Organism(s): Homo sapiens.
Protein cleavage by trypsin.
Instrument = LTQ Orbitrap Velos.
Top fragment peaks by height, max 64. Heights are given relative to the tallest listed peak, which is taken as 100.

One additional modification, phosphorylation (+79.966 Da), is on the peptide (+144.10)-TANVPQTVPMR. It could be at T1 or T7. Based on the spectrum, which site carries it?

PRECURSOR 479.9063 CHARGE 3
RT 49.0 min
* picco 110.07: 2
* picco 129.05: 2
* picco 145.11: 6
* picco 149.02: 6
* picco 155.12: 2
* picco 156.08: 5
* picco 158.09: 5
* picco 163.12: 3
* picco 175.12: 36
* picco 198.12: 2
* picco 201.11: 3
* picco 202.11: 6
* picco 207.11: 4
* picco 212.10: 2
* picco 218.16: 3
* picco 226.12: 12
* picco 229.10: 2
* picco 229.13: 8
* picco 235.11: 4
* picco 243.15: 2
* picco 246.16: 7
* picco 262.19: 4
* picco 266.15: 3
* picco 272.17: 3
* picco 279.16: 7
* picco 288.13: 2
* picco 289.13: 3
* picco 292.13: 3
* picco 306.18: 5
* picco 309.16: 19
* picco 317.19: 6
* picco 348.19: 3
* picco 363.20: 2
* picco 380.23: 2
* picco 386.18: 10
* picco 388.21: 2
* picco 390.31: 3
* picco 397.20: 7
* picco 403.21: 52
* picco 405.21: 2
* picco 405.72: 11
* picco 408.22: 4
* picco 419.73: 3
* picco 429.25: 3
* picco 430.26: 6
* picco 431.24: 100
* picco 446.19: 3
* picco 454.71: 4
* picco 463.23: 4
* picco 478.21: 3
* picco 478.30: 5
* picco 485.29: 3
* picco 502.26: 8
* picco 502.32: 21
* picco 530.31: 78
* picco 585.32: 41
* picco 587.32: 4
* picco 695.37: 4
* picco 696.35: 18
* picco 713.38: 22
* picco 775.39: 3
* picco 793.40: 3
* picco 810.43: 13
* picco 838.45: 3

The modification is located at T7, i.e. (+144.10)-TANVPQT(+79.97)VPMR. What is seen for b1 at 246.16, b3 at 431.24 and b4 at 530.31 fits T7 and does not fit T1.

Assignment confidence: very high, 99%
Explained peaks:
m/z 145.11: cleaved tag
m/z 158.09: y1-NH3
m/z 175.12: y1
m/z 198.12: internal PQ-CO
m/z 201.11: internal PM-CO
m/z 202.11: y3 2+
m/z 218.16: a1
m/z 226.12: internal PQ
m/z 229.10: internal PM
m/z 246.16: b1
m/z 289.13: y2-NH3
m/z 317.19: b2
m/z 386.18: y3-NH3
m/z 403.21: y3
m/z 405.72: y7-H3PO4 2+
m/z 431.24: b3
m/z 446.19: y7-NH3 2+
m/z 454.71: y7 2+
m/z 530.31: b4
m/z 585.32: y5-H3PO4
m/z 713.38: y6-H3PO4
m/z 810.43: y7-H3PO4
m/z 838.45: b7-H3PO4